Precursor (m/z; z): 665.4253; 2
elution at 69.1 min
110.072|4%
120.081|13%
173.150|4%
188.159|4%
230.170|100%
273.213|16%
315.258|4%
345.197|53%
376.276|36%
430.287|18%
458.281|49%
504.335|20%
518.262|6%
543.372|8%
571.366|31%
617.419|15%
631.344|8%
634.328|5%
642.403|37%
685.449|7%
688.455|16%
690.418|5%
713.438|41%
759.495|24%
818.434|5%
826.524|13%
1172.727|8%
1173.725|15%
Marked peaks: 376.276 = y1 +K(+229.16); 504.335 = y2 +Q; 617.419 = y3 +L; 688.455 = y4 +A; 759.495 = y5 +A; 345.197 = b1 +(+229.16)-D; 458.281 = b2 +L; 571.366 = b3 +L; 642.403 = b4 +A; 713.438 = b5 +A; 826.524 = b6 +L; 430.287 = a2; 543.372 = a3; 685.449 = a5; 230.170 = intact tag
Proposed sequence: (+229.16)-DLLAALQK(+229.16) (prob. 0.99)
Elemental formula: C55[13C]8H110N12[15N]2O16 | Precursor mass error: -5.5 ppm

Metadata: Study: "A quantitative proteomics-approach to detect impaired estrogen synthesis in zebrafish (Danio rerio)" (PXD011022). Biological source: Danio rerio. Experimental condition: material: testis; time: 21 days exposure. Digestion was done with trypsin. Instrument of acquisition: Q Exactive.